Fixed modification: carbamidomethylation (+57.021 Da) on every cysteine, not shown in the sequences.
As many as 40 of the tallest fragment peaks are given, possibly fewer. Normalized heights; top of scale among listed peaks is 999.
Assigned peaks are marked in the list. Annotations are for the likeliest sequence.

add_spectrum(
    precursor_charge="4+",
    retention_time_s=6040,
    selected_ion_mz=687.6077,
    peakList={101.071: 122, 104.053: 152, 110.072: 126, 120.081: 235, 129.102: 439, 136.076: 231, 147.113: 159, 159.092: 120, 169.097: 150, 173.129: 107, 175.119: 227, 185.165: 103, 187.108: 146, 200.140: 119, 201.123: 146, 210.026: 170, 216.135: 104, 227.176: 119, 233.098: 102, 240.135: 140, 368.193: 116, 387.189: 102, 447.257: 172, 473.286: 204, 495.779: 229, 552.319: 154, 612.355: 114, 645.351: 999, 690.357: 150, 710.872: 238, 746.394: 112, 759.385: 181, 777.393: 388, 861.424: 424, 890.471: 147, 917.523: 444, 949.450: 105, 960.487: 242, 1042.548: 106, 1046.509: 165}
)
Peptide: unidentified
Neutral mass: 2746.402 Da

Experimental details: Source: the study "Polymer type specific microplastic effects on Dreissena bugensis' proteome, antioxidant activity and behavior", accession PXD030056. This sample is of Dreissena rostriformis bugensis origin. Sample details: material: digestive gland. Digestion was done with trypsin. Instrument of acquisition: Q Exactive HF-X.